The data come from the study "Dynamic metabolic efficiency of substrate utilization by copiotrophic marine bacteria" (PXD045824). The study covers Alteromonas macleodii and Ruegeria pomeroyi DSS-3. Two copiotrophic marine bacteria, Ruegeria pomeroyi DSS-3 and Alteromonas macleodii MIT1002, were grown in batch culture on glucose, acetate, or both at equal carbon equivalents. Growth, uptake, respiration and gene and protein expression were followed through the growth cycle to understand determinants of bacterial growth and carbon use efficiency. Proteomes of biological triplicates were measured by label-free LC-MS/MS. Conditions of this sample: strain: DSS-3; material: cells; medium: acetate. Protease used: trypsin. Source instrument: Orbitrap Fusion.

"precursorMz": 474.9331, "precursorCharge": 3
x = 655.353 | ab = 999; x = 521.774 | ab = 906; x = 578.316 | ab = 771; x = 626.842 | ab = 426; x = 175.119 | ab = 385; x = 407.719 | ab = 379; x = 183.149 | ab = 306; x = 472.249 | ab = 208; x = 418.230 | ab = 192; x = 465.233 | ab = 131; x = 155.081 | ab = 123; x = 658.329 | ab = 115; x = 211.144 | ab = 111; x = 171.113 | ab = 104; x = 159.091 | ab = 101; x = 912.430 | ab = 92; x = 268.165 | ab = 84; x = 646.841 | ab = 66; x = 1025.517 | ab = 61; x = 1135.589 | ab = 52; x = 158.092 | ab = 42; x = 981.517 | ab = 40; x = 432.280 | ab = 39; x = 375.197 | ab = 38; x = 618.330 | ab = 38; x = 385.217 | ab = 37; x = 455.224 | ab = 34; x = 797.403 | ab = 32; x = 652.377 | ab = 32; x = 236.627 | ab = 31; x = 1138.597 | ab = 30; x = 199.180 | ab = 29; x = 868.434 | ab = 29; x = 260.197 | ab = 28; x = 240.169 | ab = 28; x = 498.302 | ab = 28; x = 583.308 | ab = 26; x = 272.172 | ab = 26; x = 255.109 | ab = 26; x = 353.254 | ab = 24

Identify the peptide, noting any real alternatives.
LGPLLDRWPAER (99%)

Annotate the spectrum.
y1 +R: 175.119
y3 +AE: 375.197
y4 +P: 472.249
y4^2: 236.627
y5 +W: 658.329
y6^2 +R: 407.719
y7^2 +D: 465.233
y8^2 +L: 521.774
y9^2 +L: 578.316
y10^2 +P: 626.842
y10^3: 418.230
y11^2 +G: 655.353
b2 +LG: 171.113
b3 +P: 268.165
y1-17: 158.092
y4-17: 455.224
y6-17: 797.403
y7-17: 912.430
y8-17: 1025.517
y9-17: 1138.597
y10-17^2: 618.330
y11-17^2: 646.841
a3: 240.169
internal GP: 155.081
internal PL-28: 183.149
internal PL: 211.144
internal LDR: 385.217
internal LLDR: 498.302
imm W: 159.091